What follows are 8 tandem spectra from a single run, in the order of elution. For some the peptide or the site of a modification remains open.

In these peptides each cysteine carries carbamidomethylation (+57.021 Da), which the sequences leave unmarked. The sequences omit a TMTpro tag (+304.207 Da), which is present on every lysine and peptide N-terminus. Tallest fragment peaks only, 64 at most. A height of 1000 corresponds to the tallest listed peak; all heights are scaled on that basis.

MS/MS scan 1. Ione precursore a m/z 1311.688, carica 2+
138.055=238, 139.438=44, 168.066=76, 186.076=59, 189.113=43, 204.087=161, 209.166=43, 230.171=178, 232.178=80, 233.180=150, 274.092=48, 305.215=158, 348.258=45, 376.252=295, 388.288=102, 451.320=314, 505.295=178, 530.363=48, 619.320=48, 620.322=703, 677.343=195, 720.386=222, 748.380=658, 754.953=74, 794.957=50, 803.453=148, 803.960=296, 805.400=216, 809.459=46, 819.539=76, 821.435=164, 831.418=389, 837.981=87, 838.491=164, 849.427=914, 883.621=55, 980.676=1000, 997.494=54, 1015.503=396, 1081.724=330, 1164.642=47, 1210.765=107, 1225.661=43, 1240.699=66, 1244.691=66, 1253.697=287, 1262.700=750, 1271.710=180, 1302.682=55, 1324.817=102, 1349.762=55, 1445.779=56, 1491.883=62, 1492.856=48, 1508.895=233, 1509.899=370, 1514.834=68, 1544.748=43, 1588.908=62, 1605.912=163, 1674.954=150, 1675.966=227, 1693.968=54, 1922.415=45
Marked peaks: 451.320 -> y1, 883.621 -> y2, 980.676 -> y3, 1081.724 -> y4, 1210.765 -> y5, 1324.817 -> y6, 1508.895 -> y8, 754.953 -> y8++, 376.252 -> b1, 505.295 -> b2, 620.322 -> b3, 677.343 -> b4, 748.380 -> b5, 849.427 -> b6, 1674.954 -> y10-H3PO4, 837.981 -> y10-H3PO4++, 831.418 -> b6-H2O, 1015.503 -> b8-H3PO4, 348.258 -> a1, 720.386 -> a5, 821.435 -> a6, 1302.682 -> p-NH3++, 530.363 -> internal-PK, 305.215 -> intact tag, 1509.899 -> y8 13C, 1675.966 -> y10-H3PO4 13C
Shortlist:
  AEDGATPS[Phospho]PSNETPKK picked at isotope +1: 99%

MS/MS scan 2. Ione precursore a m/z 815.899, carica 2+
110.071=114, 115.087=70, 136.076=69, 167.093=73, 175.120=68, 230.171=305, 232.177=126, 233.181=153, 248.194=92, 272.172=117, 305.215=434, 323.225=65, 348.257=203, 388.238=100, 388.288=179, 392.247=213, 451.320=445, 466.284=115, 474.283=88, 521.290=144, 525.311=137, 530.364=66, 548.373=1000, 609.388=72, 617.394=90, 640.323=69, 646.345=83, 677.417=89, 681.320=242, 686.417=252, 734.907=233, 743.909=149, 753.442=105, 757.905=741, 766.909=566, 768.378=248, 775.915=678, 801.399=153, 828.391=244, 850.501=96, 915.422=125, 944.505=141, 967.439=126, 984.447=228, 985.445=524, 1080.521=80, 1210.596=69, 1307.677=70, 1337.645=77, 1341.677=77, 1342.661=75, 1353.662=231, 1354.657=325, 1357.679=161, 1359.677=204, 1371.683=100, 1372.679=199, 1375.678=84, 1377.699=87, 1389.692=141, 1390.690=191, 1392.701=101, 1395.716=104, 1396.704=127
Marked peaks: 451.320 -> y1, 548.373 -> y2, 392.247 -> b1, 521.290 -> b2, 681.320 -> b3, 828.391 -> b4, 915.422 -> b5, 530.364 -> y2-H2O, 617.394 -> y3-H3PO4, 984.447 -> b6-H3PO4, 305.215 -> intact tag, 985.445 -> b6-H3PO4 13C
Shortlist:
  SECFSS[Phospho]PK picked at isotope +1: 95%

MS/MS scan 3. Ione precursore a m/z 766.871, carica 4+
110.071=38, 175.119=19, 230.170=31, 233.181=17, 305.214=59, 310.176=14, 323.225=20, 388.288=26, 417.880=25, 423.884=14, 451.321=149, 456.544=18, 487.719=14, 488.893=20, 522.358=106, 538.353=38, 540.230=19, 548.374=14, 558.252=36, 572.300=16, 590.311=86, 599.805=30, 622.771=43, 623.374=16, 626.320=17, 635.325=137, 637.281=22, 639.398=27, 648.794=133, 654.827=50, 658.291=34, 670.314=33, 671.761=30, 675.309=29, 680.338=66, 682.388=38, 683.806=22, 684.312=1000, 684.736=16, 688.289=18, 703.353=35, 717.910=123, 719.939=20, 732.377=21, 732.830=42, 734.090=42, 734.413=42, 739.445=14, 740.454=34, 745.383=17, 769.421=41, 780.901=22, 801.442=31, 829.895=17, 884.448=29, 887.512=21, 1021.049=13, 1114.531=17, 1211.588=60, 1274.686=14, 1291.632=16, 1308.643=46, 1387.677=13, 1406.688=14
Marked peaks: 451.321 -> y1, 522.358 -> y2, 682.388 -> y3, 769.421 -> y4, 884.448 -> y5, 1114.531 -> y7, 1211.588 -> y8, 1308.643 -> y9, 654.827 -> y9++, 703.353 -> y10++, 688.289 -> b3, 648.794 -> b8++, 684.312 -> b9++, 829.895 -> b12++, 1387.677 -> y10-H2O, 590.311 -> b3-H3PO4, 599.805 -> b8-H3PO4++, 635.325 -> b9-H3PO4++, 675.309 -> b9-H2O++, 732.377 -> b11-H3PO4++, 780.901 -> b12-H3PO4++, 540.230 -> internal-PPTED, 637.281 -> internal-PPPTED, 680.338 -> internal-PPREEA, 305.214 -> intact tag
Shortlist:
  ESS[Phospho]PPREEAPPPPPPTEDSCAK picked at isotope +1: 75%
  ES[Phospho]SPPREEAPPPPPPTEDSCAK picked at isotope +1: 25%
Positional isomers that this scan does not fully resolve.

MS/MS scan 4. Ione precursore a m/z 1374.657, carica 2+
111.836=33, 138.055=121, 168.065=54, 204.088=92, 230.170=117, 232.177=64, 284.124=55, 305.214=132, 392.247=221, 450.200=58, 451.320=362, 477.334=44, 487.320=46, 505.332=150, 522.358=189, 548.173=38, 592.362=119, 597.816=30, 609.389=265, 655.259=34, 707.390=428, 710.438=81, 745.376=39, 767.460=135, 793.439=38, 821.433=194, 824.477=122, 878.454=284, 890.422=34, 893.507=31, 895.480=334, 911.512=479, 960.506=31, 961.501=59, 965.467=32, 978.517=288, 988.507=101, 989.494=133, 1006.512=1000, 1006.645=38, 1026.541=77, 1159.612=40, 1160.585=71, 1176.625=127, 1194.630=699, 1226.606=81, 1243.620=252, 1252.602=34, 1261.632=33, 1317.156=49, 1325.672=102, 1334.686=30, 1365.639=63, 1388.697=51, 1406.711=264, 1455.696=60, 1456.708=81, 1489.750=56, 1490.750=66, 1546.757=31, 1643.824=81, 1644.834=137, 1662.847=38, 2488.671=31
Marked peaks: 451.320 -> y1, 522.358 -> y2, 609.389 -> y3, 710.438 -> y4, 767.460 -> y5, 824.477 -> y6, 911.512 -> y7, 1026.541 -> y8, 1194.630 -> y10, 1406.711 -> y12, 392.247 -> b1, 505.332 -> b2, 592.362 -> b3, 707.390 -> b4, 821.433 -> b5, 878.454 -> b6, 1006.512 -> b7, 1160.585 -> b9, 893.507 -> y7-H2O, 1176.625 -> y10-H2O, 1388.697 -> y12-H2O, 1489.750 -> y13-H3PO4, 745.376 -> y13-H3PO4++, 1546.757 -> y14-H3PO4, 1643.824 -> y15-H3PO4, 487.320 -> b2-H2O, 988.507 -> b7-H2O, 989.494 -> b7-NH3, 1243.620 -> b10-H3PO4, 1455.696 -> b12-H3PO4, 477.334 -> a2, 793.439 -> a5, 978.517 -> a7, 1365.639 -> p-NH3++, 284.124 -> internal-DPA, 548.173 -> internal-PGT[Phospho]PD, 305.214 -> intact tag, 1456.708 -> b12-H3PO4 13C, 1490.750 -> y13-H3PO4 13C, 1644.834 -> y15-H3PO4 13C
Shortlist:
  SLSDNGQPGT[Phospho]PDPADSGGTSAK picked at isotope +1: 99%

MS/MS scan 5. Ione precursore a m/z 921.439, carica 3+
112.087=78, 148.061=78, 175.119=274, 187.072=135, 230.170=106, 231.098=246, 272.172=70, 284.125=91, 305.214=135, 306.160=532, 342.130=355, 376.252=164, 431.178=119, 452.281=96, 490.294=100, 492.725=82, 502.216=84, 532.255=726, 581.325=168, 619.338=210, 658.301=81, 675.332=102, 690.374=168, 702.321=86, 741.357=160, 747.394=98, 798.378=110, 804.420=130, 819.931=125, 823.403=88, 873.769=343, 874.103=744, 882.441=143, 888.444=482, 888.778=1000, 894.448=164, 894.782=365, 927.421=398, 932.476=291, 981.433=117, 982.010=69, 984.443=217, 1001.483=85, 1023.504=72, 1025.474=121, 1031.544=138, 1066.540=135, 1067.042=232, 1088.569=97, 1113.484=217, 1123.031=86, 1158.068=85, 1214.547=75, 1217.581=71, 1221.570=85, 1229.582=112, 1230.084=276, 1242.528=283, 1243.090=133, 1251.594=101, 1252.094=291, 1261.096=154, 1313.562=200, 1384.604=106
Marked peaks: 175.119 -> y1, 306.160 -> y2, 532.255 -> y4, 376.252 -> b1, 490.294 -> b2, 619.338 -> b3, 690.374 -> b4, 747.394 -> b5, 804.420 -> b6, 932.476 -> b7, 1031.544 -> b8, 1088.569 -> b9, 819.931 -> b14++, 702.321 -> y6-H3PO4, 1025.474 -> y9-H3PO4, 675.332 -> y12-H3PO4++, 1066.540 -> b19-H3PO4++, 888.444 -> p-H3PO4+++, 284.125 -> internal-GPE, 112.087 -> R-NH3 immonium, 305.214 -> intact tag, 888.778 -> p-H3PO4+++ 13C, 1067.042 -> b19-H3PO4++ 13C
Shortlist:
  ANEAGGQVGPEAPRPPETS[Phospho]PEMR picked at isotope +1: 95%

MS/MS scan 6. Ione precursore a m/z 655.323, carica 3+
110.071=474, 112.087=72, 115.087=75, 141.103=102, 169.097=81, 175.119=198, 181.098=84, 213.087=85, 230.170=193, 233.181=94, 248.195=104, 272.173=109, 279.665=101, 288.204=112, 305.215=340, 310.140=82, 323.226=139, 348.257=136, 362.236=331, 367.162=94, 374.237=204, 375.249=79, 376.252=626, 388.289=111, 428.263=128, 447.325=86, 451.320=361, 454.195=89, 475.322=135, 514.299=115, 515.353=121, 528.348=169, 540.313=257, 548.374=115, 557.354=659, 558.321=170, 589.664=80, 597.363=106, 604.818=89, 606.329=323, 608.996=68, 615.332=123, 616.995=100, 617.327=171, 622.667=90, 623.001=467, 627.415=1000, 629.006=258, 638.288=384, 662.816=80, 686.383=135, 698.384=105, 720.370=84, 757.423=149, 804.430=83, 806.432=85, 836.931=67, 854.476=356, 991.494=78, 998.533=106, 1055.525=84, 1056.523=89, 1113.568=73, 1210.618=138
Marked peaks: 175.119 -> y1, 288.204 -> y2, 514.299 -> y4, 686.383 -> y6, 757.423 -> y7, 854.476 -> y8, 998.533 -> y10, 1113.568 -> y11, 1210.618 -> y12, 558.321 -> b3-H3PO4, 638.288 -> b3-H2O, 112.087 -> R-NH3 immonium, 305.215 -> intact tag
Shortlist:
  S[Phospho]PSPPDGSPAATPEIR picked at isotope +1: 98%

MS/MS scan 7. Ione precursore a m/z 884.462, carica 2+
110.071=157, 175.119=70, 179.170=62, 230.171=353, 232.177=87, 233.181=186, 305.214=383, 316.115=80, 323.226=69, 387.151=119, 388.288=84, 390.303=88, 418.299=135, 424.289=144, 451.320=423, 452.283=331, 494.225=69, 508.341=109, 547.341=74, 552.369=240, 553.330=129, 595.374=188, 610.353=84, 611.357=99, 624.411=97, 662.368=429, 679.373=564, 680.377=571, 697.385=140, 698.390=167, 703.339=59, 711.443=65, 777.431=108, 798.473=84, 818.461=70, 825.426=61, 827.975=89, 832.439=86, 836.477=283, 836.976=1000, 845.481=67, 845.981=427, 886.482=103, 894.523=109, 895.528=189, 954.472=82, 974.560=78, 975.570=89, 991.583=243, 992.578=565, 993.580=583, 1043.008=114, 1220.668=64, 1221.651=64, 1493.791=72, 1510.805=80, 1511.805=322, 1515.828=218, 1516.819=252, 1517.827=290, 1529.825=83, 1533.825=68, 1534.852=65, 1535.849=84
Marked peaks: 451.320 -> y1, 552.369 -> y2, 894.523 -> y6, 991.583 -> y7, 452.283 -> b1, 553.330 -> b2, 610.353 -> b3, 679.373 -> b4-H3PO4, 424.289 -> a1, 305.214 -> intact tag
Shortlist:
  FTGS[Phospho]PPSSATK: 98%

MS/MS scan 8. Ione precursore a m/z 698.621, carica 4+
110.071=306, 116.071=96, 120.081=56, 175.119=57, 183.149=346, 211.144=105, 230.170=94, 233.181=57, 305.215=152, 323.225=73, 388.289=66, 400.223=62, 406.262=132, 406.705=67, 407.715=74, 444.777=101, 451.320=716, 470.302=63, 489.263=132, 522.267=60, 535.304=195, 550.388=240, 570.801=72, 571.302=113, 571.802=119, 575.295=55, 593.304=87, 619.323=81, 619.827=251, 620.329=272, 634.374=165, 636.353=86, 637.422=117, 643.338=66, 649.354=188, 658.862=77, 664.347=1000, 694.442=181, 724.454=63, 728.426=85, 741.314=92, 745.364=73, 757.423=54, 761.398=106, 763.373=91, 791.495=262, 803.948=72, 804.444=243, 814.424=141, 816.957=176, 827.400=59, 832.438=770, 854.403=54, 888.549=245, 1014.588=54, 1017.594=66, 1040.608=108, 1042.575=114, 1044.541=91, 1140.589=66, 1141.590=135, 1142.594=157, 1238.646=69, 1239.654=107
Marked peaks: 451.320 -> y1, 550.388 -> y2, 637.422 -> y3, 694.442 -> y4, 791.495 -> y5, 888.549 -> y6, 444.777 -> y6++, 406.262 -> b1, 535.304 -> b2, 664.347 -> b3, 761.398 -> b4, 832.438 -> b5, 1042.575 -> b7, 814.424 -> b5-H2O, 636.353 -> a3, 804.444 -> a5, 183.149 -> internal-PI-CO, 211.144 -> internal-PI, 522.267 -> internal-PISHS, 593.304 -> internal-PISHSA, 110.071 -> H immonium, 305.215 -> intact tag
Shortlist:
  TEEPAPIPISHSATS[Phospho]PPGSVK picked at isotope +1: 50%
  TEEPAPIPIS[Phospho]HSATSPPGSVK picked at isotope +1: 20%
  TEEPAPIPISHS[Phospho]ATSPPGSVK picked at isotope +1: 15%
  TEEPAPIPISHSAT[Phospho]SPPGSVK picked at isotope +1: 5%
Positional isomers that this scan does not fully resolve.

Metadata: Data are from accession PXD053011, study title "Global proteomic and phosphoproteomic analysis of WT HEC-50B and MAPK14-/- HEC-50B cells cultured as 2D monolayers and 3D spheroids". The specimen is from Homo sapiens. CSK lysis, reduction/alkylation, LysC/trypsin digestion, TMTpro 16plex labelling, pooling, high pH reversed-phase fractionation, Fe-NTA phosphopeptide enrichment; nanoLC on Aurora C18, 100 min gradient, Orbitrap Exploris 480 turboTMTpro, HCD. Sample details: strain: HEC-50B; material: cells; time: 12 days culture; extract: phosphopeptides (Fe-NTA enrichment); mixed conditions: wild type and MAPK14 knockout, 2D monolayer and 3D spheroid; fraction: 3. Protease for the digest: trypsin. The instrument in this experiment was Orbitrap Exploris 480; ions were fragmented by HCD.